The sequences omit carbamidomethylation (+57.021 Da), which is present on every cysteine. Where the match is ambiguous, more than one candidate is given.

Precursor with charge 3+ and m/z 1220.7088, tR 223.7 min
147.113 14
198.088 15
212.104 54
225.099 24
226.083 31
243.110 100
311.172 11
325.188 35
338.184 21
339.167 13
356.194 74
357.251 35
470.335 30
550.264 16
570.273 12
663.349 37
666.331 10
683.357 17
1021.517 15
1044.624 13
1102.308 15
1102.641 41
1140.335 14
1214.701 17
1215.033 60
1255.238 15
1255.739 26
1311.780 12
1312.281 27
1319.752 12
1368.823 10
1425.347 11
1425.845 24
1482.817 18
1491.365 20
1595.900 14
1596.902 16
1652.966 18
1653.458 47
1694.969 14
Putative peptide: QNLPNLMNLLATVLVFAIVIYFQGFRVDLPIK
Match probability: 0.90
Matched intensity: 92%; Bonds covered: 13 of 31; From protein: Transport protein Sec61 alpha subunit (733068, Q19AA9); Location: 237-268
Annotated peaks: 147.113 y1, 357.251 y3, 470.335 y4, 1044.624 y9, 1319.752 y11, 1482.817 y12, 1595.900 y13, 1694.969 y14, 1255.238 y22(2+), 1311.780 y23(2+), 1425.347 y25(2+), 1652.966 y29(2+), 1102.308 y29(3+), 243.110 b2, 356.194 b3, 225.099 b2-18, 226.083 b2-17, 338.184 b3-18, 339.167 b3-17, 550.264 b5-17, 663.349 b6-17, 1021.517 b9-17, 1214.701 precursor-18(3+), 1215.033 precursor-17(3+), 212.104 int PN, 325.188 int NLP, 570.273 int PNLMN, 683.357 int PNLMNL, 1102.641 y29(3+) M+1, 1255.739 y22(2+) M+1, 1312.281 y23(2+) M+1, 1425.845 y25(2+) M+1, 1596.902 y13 M+1, 1653.458 y29(2+) M+1

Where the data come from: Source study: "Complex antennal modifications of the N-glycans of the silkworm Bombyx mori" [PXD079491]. The sample originates from Bombyx mori. Silkworm proteins, HILIC-enriched and trypsin-digested in solution (or gel bands in-gel digested), run on an Ultimate 3000 nano-HPLC with PepMap precolumn and a Q Exactive HF by LC-MS/MS. Sample conditions: extract: HILIC glycopeptide enrichment, trypsin in-solution digest. Protease for the digest: trypsin. MS2 spectra: HCD, acquired on Q Exactive HF.